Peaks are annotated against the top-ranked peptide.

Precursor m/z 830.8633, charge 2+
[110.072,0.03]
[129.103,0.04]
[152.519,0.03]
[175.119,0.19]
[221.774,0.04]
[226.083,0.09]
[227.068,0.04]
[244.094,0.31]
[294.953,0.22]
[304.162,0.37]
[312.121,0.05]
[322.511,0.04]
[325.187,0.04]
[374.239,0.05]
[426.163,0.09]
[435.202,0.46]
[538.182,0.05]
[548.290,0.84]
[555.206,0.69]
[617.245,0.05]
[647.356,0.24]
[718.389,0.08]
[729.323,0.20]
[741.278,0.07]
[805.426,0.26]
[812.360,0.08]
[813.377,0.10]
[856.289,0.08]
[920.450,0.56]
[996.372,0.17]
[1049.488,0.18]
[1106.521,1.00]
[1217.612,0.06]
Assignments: 175.119 = y1, 304.162 = y2, 435.202 = y3, 548.290 = y4, 647.356 = y5, 718.389 = y6, 805.426 = y7, 920.450 = y8, 1049.488 = y9, 1106.521 = y10, 312.121 = b3, 426.163 = b4, 555.206 = b5, 741.278 = b7, 856.289 = b8, 538.182 = b5-NH3, 996.372 = b10-H2O, 226.083 = int. EN-H2O, 244.094 = int. EN
Ranked matches:
  (pyro)-QAENEGEDSAVLMER, probability 99%
Modifications: cyclisation to pyroglutamate on the N-terminus
Chemical formula: C66H105N19O29S
Mass error: +4.5 ppm
Share of listed intensity explained: 85%
Backbone bonds with an ion: 12 of 14
Precursor neutral mass: 1659.712 Da

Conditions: Sample source (organism): Homo sapiens. Fragmentation: HCD.